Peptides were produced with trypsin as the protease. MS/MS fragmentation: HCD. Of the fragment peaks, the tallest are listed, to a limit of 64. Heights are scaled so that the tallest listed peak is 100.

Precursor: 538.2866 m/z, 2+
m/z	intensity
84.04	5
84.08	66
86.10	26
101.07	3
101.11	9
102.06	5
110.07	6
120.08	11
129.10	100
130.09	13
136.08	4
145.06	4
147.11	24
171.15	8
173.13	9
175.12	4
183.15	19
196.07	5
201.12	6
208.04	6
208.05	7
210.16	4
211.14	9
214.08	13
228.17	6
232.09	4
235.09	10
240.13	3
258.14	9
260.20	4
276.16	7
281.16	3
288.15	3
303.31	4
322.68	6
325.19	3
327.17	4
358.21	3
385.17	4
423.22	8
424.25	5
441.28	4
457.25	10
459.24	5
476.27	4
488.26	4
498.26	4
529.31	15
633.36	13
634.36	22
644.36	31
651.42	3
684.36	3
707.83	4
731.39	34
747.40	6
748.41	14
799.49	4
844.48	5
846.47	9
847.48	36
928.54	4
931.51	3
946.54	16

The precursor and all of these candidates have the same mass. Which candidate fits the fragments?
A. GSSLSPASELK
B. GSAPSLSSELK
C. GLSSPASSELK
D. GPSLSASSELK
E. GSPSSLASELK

GSSLSPASELK, option A. How many b and y ions does each candidate match? 10 for A, 5 for B, 5 for C, 3 for D and 5 for E.

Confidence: confident, 99%
Ions assigned: y1 +K 147.11; y2 +L 260.20; y4 +SE 476.27; y6 +PA 644.36; y6++ 322.68; y7 +S 731.39; y8 +L 844.48; y9 +S 931.51; b2 +GS 145.06; b3 +S 232.09; y1-H2O 129.10; y1-NH3 130.09; y9-H2O++ 457.25; b3-H2O 214.08; b4-H2O 327.17; int(SSL) 288.15; int(PASE) 385.17; int(PASEL) 498.26; immonium E-H2O 84.04; immonium K-NH3 84.08; immonium L/I 86.10; immonium K 101.11; immonium E 102.06